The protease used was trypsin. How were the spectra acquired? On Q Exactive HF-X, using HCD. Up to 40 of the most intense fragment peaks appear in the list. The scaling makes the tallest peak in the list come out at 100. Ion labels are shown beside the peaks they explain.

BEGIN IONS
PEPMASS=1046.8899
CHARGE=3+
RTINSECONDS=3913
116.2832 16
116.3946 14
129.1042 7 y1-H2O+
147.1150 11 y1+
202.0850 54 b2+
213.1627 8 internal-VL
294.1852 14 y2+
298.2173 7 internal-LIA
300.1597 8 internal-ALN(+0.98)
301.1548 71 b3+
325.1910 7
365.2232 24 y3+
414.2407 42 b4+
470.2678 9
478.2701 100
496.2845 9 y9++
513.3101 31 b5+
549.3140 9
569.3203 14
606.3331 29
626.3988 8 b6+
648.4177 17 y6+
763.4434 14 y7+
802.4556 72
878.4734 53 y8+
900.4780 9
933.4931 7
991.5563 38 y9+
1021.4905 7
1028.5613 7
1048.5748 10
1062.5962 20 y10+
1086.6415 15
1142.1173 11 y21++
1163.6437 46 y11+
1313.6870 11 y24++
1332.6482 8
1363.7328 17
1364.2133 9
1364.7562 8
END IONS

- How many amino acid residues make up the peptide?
  Length: 29 residues.

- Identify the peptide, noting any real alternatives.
  SNVLVLDDPTNHLDLESITALN(+0.98)DGLIAFK (prob. 0.99)

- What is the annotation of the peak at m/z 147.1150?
  m/z 147.1150 is assigned as y1+, that is, the last residue (K), charge 1+.

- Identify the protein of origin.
  ABC-F family ATPase (CKN69_04110, A0A2R7ZUQ6, Carnobacterium divergens), residues 459 to 487; it is shared, with other genes numbering 1.

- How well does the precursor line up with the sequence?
  The calculated m/z is 1046.8784, so the error is +11.0 ppm.

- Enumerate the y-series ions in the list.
  y1, y2, y3, y6, y7, y8, y9, y10, y11, y21 and y24.